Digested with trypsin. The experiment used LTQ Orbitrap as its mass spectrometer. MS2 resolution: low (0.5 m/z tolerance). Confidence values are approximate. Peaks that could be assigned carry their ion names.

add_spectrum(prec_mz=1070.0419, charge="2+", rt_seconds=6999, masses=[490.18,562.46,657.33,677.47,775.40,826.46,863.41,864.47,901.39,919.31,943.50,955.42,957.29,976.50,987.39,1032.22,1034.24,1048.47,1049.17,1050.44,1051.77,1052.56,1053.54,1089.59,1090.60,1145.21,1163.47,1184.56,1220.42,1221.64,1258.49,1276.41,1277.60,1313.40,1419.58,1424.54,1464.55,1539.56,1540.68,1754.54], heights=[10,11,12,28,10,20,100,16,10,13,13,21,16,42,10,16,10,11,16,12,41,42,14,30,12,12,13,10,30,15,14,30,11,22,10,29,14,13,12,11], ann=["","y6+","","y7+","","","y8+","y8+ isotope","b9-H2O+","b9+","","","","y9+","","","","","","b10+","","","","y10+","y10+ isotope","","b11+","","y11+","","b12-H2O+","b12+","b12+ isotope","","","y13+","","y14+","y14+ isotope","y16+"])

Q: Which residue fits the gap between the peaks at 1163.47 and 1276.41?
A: A residue mass of 113.08, that of leucine or isoleucine (L/I), matches the observed gap of 112.94.

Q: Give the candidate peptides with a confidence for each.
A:
* ILSASQDGFMLIWDSASGLK - 99%